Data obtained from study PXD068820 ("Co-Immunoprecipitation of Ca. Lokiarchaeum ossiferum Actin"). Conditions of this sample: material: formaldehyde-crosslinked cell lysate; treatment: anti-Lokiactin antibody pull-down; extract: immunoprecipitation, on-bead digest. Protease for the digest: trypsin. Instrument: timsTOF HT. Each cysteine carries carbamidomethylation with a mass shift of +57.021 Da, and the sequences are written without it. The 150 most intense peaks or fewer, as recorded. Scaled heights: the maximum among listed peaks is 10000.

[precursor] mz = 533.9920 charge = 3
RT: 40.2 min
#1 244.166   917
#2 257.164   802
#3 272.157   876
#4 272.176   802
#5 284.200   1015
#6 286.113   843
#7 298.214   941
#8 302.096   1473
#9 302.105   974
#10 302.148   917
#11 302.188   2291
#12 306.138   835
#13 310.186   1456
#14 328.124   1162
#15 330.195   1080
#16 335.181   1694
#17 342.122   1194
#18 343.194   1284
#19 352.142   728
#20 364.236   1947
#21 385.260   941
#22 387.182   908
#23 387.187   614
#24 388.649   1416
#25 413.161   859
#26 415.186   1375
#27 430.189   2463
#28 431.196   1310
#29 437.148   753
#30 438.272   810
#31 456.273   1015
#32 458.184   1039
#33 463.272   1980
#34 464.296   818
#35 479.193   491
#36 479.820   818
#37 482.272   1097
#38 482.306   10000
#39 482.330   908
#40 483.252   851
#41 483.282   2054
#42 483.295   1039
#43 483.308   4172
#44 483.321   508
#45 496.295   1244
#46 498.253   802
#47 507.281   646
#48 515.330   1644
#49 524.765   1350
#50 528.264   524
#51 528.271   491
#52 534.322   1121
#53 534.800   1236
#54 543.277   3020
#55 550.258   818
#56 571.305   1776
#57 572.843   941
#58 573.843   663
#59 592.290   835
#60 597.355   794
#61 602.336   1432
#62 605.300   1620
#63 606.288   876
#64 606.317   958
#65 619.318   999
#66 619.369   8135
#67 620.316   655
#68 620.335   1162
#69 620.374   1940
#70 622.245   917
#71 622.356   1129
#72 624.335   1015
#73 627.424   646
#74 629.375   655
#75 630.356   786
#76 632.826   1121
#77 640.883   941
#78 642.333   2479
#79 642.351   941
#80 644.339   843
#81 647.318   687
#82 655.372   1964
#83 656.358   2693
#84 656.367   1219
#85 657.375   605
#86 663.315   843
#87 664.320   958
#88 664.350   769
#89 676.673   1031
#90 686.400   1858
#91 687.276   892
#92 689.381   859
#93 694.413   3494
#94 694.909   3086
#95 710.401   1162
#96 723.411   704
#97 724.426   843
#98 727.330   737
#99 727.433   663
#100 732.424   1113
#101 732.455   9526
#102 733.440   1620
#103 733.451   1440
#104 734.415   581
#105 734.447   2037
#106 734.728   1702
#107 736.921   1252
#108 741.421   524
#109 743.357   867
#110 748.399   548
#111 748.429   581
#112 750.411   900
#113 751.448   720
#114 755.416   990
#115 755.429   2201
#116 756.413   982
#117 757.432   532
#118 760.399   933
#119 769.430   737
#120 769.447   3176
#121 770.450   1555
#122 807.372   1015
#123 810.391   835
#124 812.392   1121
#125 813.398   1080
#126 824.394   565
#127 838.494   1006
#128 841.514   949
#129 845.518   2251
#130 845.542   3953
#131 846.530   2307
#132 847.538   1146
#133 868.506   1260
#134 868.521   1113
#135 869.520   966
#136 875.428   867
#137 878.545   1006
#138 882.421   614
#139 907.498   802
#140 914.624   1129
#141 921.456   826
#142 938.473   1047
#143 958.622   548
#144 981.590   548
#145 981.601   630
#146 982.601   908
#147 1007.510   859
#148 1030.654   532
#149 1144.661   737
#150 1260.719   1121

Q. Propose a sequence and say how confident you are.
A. LVKDDAIILHPLPR, probability 0.99

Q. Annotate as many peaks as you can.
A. y2 = 272.176; int. AII = 298.214; y5^2+ = 310.186; int. ILH = 364.236; y3 = 385.260; int. DDAI = 415.186; b4-18 = 438.272; b4 = 456.273; y12^3+ = 463.272; y4-18 = 464.296; y8^2+ = 479.820; y4 = 482.306; y13^3+ = 496.295; y9^2+ = 515.330; b5 = 571.305; y10^2+ = 572.843; y5-17 = 602.336; y5 = 619.369; y5 iso1 = 620.374; b6-18 = 624.335; y11^2+ = 630.356; b6 = 642.351; y12^2+ = 694.413; y12^2+ iso1 = 694.909; a7 = 727.433; y6 = 732.455; b7 = 755.429; y7 = 845.542; b8 = 868.521; b8 iso1 = 869.520; y8 = 958.622; b9 = 981.601